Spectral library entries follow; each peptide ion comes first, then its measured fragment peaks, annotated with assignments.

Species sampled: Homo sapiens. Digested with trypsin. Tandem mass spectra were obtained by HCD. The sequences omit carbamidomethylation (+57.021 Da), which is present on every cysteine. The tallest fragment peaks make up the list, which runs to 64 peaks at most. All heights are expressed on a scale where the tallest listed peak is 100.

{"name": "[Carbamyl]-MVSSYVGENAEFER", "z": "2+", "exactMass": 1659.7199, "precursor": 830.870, "mz_array": [101.071, 110.072, 110.097, 111.056, 112.087, 113.072, 115.087, 116.071, 120.081, 129.066, 129.103, 130.065, 130.086, 132.081, 136.076, 141.102, 147.059, 147.113, 159.079, 159.092, 167.082, 167.093, 169.097, 169.134, 175.119, 185.092, 187.089, 187.108, 187.144, 195.114, 201.105, 203.103, 212.103, 226.155, 242.115, 246.127, 252.108, 254.161, 255.145, 272.172, 274.122, 320.124, 361.153, 373.683, 383.240, 392.164, 400.267, 430.175, 451.231, 501.205, 748.332, 761.387, 765.348, 889.441, 940.448, 951.421, 978.436, 1050.485, 1213.548, 1236.623, 1300.572, 1369.595, 1387.620, 1388.603], "intensity_array": [9, 51, 9, 4, 6, 4, 3, 3, 19, 4, 38, 12, 10, 4, 29, 4, 13, 9, 3, 29, 4, 6, 7, 10, 31, 22, 6, 4, 7, 4, 8, 3, 3, 3, 7, 100, 4, 15, 3, 65, 24, 4, 11, 6, 3, 4, 77, 4, 8, 3, 3, 4, 11, 4, 4, 38, 3, 24, 4, 4, 9, 3, 26, 7], "ann": ["", "", "", "", "Imm-R-NH3", "", "", "", "Imm-F", "", "", "", "", "", "Imm-Y", "", "a1+", "", "", "", "", "", "internal VS-H2O", "", "y1+", "", "", "internal VS", "", "", "", "", "", "", "", "a2+", "", "", "", "", "b2+", "", "b3+", "", "", "", "", "b4-H2O+", "y3+", "", "y6-NH3+", "", "y6+", "", "", "y8+", "", "y9+", "y10+", "", "y11+", "y12-H2O+", "y12+", ""]}
Confidence: high, 99%

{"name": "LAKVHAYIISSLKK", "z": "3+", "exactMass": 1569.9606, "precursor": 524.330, "mz_array": [101.071, 101.107, 102.055, 110.072, 116.071, 120.081, 127.087, 129.066, 129.102, 130.065, 130.087, 133.044, 136.076, 141.066, 141.103, 143.118, 147.113, 155.082, 155.118, 157.134, 158.093, 159.077, 159.091, 169.134, 171.113, 173.129, 175.119, 183.113, 185.129, 187.071, 187.144, 197.127, 199.181, 201.124, 209.103, 237.135, 244.163, 247.110, 270.145, 275.208, 283.176, 284.161, 296.701, 331.701, 345.215, 378.233, 380.230, 381.222, 394.277, 401.236, 468.296, 475.326, 485.257, 562.357, 565.345, 642.399, 662.403, 675.439, 759.448, 772.421, 783.449, 951.585, 1022.614, 1131.655], "intensity_array": [12, 3, 3, 30, 4, 23, 3, 3, 100, 3, 16, 4, 40, 3, 3, 16, 20, 5, 4, 13, 3, 4, 4, 3, 12, 3, 15, 5, 3, 3, 5, 7, 3, 14, 2, 4, 3, 5, 11, 5, 4, 3, 3, 4, 3, 5, 4, 3, 3, 3, 3, 4, 3, 11, 6, 3, 5, 5, 5, 3, 5, 3, 3, 3], "ann": ["", "Imm-K", "", "Imm-H", "", "", "", "", "y1-H2O+", "", "y1-NH3+", "", "Imm-Y", "", "", "", "y1+", "", "", "a2+", "", "", "", "", "", "", "", "", "b2+", "", "", "", "", "", "", "", "", "", "", "y2+", "", "", "", "", "", "", "", "", "b4-H2O+", "internal IISS", "", "y4+", "", "y5+", "", "", "", "y6+", "", "", "b7+", "y8+", "y9+", ""]}
Confidence: high, 99%

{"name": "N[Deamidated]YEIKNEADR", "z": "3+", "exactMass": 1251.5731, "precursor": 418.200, "mz_array": [110.072, 120.081, 129.103, 130.086, 136.076, 143.118, 147.113, 149.024, 175.119, 185.129, 185.165, 186.124, 197.129, 199.181, 204.135, 205.099, 213.160, 215.140, 227.177, 233.093, 233.114, 234.077, 235.119, 242.187, 251.103, 253.647, 261.088, 262.152, 265.120, 272.172, 274.188, 279.098, 285.135, 290.146, 293.114, 318.221, 358.173, 361.183, 366.687, 376.219, 408.142, 423.229, 470.232, 473.217, 478.745, 487.751, 490.226, 506.285, 521.742, 538.264, 561.274, 563.281, 569.283, 574.231, 579.290, 587.244, 603.346, 604.270, 622.257, 623.282, 645.264, 675.324, 690.382, 732.365], "intensity_array": [14, 15, 56, 4, 46, 4, 7, 10, 32, 4, 14, 4, 8, 18, 32, 6, 5, 17, 8, 5, 4, 6, 4, 5, 100, 4, 4, 4, 4, 8, 9, 11, 5, 10, 5, 7, 11, 21, 24, 4, 4, 18, 12, 4, 44, 12, 21, 18, 6, 4, 4, 9, 11, 5, 5, 7, 7, 59, 7, 5, 9, 4, 8, 24], "ann": ["", "", "", "", "Imm-Y", "", "", "", "y1+", "", "", "", "", "", "", "", "", "", "", "", "", "", "", "internal IK", "a2+", "", "b2-H2O+", "", "internal YE-CO", "", "", "b2+", "", "y2+", "internal YE", "", "y6-NH3++", "y3+", "y6++", "", "b3+", "y7++", "", "b8-H2O++", "y8-H2O++", "y8++", "y4+", "", "", "", "", "", "y9++", "", "", "y5-NH3+", "", "y5+", "", "", "", "", "", "y6+"]}
Confidence: high, 99%

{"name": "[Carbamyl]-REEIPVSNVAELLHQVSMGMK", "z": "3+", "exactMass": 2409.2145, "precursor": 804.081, "mz_array": [104.053, 110.071, 129.102, 130.086, 147.113, 175.119, 202.082, 215.139, 229.118, 243.134, 274.188, 278.154, 334.672, 335.175, 342.203, 384.206, 441.174, 453.234, 458.200, 459.221, 466.216, 471.245, 475.738, 534.278, 553.248, 569.797, 571.284, 634.319, 652.316, 672.345, 697.353, 763.349, 767.406, 780.376, 798.404, 821.406, 836.428, 854.439, 879.962, 884.501, 917.436, 920.483, 929.494, 945.484, 951.452, 952.448, 968.481, 997.584, 1023.483, 1030.519, 1067.042, 1067.547, 1110.669, 1136.568, 1138.584, 1143.603, 1189.552, 1250.601, 1251.596, 1252.597, 1267.629, 1272.645, 1343.682, 1493.798], "intensity_array": [12, 28, 22, 17, 40, 8, 9, 18, 9, 18, 13, 14, 22, 33, 8, 8, 7, 9, 10, 28, 15, 9, 10, 30, 28, 14, 84, 8, 27, 8, 17, 8, 36, 46, 19, 11, 11, 21, 11, 8, 100, 10, 8, 32, 8, 24, 59, 24, 22, 49, 10, 23, 14, 7, 10, 20, 11, 8, 11, 11, 20, 18, 18, 8], "ann": ["Imm-M", "Imm-H", "y1-H2O+", "y1-NH3+", "y1+", "", "internal SN", "internal EI-CO", "", "internal EI", "", "y2+", "b5++", "y3+", "", "b6++", "b3-NH3+", "", "b3+", "y8++", "y4+", "", "b8-H2O++", "b9++", "y5+", "b10++", "b4+", "b11++", "y6+", "y12++", "", "y7-NH3+", "b6+", "y7+", "precursor-NH3+++", "", "b7-H2O+", "b7+", "b15++", "", "y8+", "y17++", "b16++", "", "b8-NH3+", "", "b8+", "", "", "y9+", "b19++", "b9+", "", "", "b10+", "y10+", "", "b11-NH3+", "b11-NH3+ iso1", "b11-NH3+ iso2", "b11+", "y11+", "y12+", "b13+"]}
Confidence: high, 99%